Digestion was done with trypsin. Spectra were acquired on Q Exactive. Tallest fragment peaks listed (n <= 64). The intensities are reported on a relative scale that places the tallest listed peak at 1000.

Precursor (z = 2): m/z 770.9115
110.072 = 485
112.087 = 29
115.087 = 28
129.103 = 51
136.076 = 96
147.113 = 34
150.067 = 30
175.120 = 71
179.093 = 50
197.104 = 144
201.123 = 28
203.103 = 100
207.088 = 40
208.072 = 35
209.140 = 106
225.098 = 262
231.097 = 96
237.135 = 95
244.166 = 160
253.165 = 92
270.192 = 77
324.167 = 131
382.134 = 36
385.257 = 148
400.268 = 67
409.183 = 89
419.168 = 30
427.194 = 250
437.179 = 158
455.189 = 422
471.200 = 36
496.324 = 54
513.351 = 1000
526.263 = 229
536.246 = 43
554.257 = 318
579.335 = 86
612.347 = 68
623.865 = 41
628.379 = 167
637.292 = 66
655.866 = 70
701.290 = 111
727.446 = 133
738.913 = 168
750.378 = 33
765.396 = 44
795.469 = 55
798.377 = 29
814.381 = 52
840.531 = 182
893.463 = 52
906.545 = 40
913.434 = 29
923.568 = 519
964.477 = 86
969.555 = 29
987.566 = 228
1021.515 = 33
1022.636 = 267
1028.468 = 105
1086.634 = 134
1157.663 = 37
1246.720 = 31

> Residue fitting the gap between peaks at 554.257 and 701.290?
A residue mass of 147.035, that of methionine (M) with oxidation, matches the observed gap of 147.033.

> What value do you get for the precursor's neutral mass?
It comes to 1539.808 Da, via (m/z − 1.00728) × 2.

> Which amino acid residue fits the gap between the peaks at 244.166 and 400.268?
The distance between the peaks is 156.102, which fits the residue mass of arginine (R), 156.101.

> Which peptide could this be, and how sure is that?
TESHVM[Oxidation]LVDLRPK
Conf.: near certain, 99%
Alternatives: none in contention

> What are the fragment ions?
147.113: y1; 244.166: y2; 400.268: y3; 513.351: y4; 628.379: y5; 727.446: y6; 840.531: y7; 987.566: y8; 1086.634: y9; 612.347: y10 2+; 655.866: y11 2+; 231.097: b2; 455.189: b4; 554.257: b5; 701.290: b6; 814.381: b7; 1028.468: b9; 129.103: y1-H2O; 496.324: y4-NH3; 923.568: y8-CH4SO; 969.555: y8-H2O; 1022.636: y9-CH4SO; 1246.720: y11-CH4SO; 623.865: y11-CH4SO 2+; 437.179: b4-H2O; 536.246: b5-H2O; 637.292: b6-CH4SO; 750.378: b7-CH4SO; 964.477: b9-CH4SO; 203.103: a2; 427.194: a4; 526.263: a5; 738.913: prec-CH4SO 2+; 197.104: SH-CO internal; 207.088: SH-H2O internal; 209.140: HV-CO internal; 225.098: SH internal; 237.135: HV internal; 270.192: LR internal; 324.167: SHV internal; 471.200: SHVM[Oxidation] internal; 110.072: immonium H; 112.087: immonium R-NH3